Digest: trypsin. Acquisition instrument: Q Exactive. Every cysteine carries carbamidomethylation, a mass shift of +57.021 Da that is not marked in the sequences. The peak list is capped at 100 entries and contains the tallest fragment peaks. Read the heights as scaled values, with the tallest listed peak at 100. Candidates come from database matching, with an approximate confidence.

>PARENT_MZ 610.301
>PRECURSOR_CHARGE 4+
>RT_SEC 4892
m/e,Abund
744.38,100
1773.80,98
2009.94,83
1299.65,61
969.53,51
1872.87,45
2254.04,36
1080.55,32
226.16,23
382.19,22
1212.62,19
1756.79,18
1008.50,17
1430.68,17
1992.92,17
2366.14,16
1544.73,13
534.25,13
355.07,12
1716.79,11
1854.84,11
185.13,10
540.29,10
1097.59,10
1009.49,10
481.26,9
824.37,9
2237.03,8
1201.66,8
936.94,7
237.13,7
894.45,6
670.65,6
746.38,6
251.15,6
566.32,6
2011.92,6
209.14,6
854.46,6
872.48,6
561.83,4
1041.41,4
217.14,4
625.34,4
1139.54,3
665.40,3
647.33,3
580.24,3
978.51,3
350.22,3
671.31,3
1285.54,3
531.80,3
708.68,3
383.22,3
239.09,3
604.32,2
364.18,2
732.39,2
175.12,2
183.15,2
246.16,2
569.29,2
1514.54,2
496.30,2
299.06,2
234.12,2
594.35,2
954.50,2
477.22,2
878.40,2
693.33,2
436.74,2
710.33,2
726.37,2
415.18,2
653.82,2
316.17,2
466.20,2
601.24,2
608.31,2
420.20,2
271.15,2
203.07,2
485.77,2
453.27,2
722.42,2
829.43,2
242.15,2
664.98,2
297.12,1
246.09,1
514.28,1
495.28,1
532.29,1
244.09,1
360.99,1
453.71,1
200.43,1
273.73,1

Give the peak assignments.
[(175.12, "y1+"), (185.13, "b2+"), (203.07, "internal-SD"), (209.14, "internal-HV-CO"), (226.16, "internal-PK"), (237.13, "internal-HV"), (244.09, "internal-DQ"), (246.09, "internal-NM"), (251.15, "internal-IH"), (316.17, "b3+"), (350.22, "internal-IHV"), (364.18, "y8-NH3++"), (382.19, "internal-MIH"), (420.20, "y4+"), (436.74, "y9++"), (477.22, "y5+"), (481.26, "internal-MIHV"), (495.28, "internal-LMIH"), (534.25, "y6+"), (566.32, "b5+"), (647.33, "y7+"), (670.65, "y20+++"), (744.38, "y8+"), (872.48, "y9+"), (878.40, "y18-H2O++"), (894.45, "b9+"), (936.94, "y19++"), (969.53, "y10+"), (1008.50, "b10+"), (1080.55, "y11-NH3+"), (1097.59, "y11+"), (1139.54, "b11+"), (1212.62, "y12+"), (1299.65, "y13+"), (1430.68, "y14+"), (1544.73, "y15+"), (1716.79, "y17+"), (1756.79, "y18-NH3+"), (1773.80, "y18+"), (1854.84, "y19-H2O+"), (1872.87, "y19+"), (1992.92, "y20-NH3+"), (2009.94, "y20+"), (2237.03, "y22-NH3+"), (2254.04, "y22+")]

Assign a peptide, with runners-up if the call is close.
ALMIHVGGDNMSDQPKPLGGGGMR - 0.99

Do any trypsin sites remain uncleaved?
Zero.

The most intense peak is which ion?
Ion y8+ is the peak at m/z 744.38: the last 8 residues (PLGGGGMR), charge 1+.